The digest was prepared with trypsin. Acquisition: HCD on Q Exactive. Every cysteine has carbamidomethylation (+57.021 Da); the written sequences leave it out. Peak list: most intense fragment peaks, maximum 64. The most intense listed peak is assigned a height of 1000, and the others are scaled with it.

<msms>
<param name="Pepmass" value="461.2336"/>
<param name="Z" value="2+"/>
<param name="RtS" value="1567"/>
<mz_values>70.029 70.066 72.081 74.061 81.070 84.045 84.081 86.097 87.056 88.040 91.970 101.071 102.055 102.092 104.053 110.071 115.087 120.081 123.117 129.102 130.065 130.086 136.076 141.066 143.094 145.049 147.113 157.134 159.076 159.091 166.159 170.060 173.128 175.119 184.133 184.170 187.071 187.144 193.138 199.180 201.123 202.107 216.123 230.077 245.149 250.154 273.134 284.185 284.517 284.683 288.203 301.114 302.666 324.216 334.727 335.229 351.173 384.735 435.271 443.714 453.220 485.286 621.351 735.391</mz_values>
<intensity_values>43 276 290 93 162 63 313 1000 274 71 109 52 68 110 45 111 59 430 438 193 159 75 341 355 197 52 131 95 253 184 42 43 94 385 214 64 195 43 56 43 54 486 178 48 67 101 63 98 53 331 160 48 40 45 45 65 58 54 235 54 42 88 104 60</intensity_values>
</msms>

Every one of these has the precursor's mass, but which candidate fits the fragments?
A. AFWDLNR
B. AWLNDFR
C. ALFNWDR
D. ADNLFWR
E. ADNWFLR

Option E: ADNWFLR. The matched b and y ions number 1 for A, 1 for B, 1 for C, 5 for D and 7 for E.

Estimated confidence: 98%
Marked peaks: imm(L/I) = 86.097 | imm(N) = 87.056 | imm(D) = 88.040 | imm(F) = 120.081 | a2 = 159.076 | imm(W) = 159.091 | y1 = 175.119 | b2 = 187.071 | y2 = 288.203 | b3 = 301.114 | y4-NH3(2+) = 302.666 | y3 = 435.271 | y4 = 621.351 | y5 = 735.391